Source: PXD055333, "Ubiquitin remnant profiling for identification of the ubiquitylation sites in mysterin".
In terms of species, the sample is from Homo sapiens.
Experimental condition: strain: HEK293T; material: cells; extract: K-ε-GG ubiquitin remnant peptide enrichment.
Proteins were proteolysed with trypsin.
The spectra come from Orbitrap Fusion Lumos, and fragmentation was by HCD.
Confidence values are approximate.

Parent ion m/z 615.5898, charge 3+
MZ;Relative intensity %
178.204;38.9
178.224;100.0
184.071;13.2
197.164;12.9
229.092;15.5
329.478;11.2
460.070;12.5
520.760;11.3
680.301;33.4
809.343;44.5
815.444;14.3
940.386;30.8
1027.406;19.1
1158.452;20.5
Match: NNSEK(gg)MSMEDENFR
Assignment confidence: 90%
Other candidates: nothing close
Modifications: a diglycine remnant of ubiquitin on K5 | Molecular formula: C72H113N23O30S2 | Precursor mass error: +0.6 ppm | Intensity explained: 43% | Bond coverage: 6 of 13 | Protein match: Zinc finger CCCH domain-containing protein 14 (ZC3H14, Q6PJT7) | Neutral mass: 1843.748 Da | Residues whose order the peaks leave open: S3-K5, D10-R14
Peak labels:
229.09,b2
680.30,y5
809.34,y6
940.39,y7
1027.41,y8
1158.45,y9